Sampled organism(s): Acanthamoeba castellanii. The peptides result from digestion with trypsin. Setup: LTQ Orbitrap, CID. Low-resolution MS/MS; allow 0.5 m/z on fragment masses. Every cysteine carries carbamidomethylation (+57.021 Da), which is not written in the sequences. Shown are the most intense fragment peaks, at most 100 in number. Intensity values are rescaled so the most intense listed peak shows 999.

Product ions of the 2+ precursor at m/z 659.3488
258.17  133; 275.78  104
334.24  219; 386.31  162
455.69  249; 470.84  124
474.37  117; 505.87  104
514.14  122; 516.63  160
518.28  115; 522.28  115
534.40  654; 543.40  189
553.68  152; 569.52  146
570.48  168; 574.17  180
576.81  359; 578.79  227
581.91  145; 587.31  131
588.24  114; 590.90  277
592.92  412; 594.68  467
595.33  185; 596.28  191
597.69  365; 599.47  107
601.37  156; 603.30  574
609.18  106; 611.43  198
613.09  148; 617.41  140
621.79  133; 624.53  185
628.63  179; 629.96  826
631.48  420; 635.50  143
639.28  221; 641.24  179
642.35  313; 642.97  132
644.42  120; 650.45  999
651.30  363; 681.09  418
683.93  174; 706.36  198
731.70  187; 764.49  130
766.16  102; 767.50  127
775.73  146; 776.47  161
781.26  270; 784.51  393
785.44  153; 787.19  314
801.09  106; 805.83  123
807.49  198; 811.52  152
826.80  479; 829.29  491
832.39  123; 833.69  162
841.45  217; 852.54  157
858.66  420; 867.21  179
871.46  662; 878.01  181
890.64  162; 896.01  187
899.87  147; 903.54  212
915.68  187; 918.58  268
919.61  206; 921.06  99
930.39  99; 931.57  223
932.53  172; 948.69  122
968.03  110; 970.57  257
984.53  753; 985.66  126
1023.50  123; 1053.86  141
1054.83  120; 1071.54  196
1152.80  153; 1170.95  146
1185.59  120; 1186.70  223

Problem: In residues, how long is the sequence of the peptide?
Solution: A total of 12 residues.

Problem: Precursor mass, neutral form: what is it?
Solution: 1316.683 Da [(m/z − 1.00728) × 2].

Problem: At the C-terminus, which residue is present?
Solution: That is glutamate (E).

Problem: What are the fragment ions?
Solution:
y3	334.24
y5	534.40
y8	890.64
b5	543.40
b7	784.51
b8	871.46
b9	984.53
b10	1071.54
b7-NH3	767.50
precursor-H2O²⁺	650.45
b7 isotope	785.44
b9 isotope	985.66

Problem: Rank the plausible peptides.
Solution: SILNDLQSISVE
Confidence: firm, 99%
Could also be: n/a

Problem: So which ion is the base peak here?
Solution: The peak at m/z 650.45 is assigned to precursor-H2O²⁺, which represents the whole peptide after loss of water.

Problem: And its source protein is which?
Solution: Uncharacterized protein (ACA1_203630, L8GSY8), residues 460 to 471.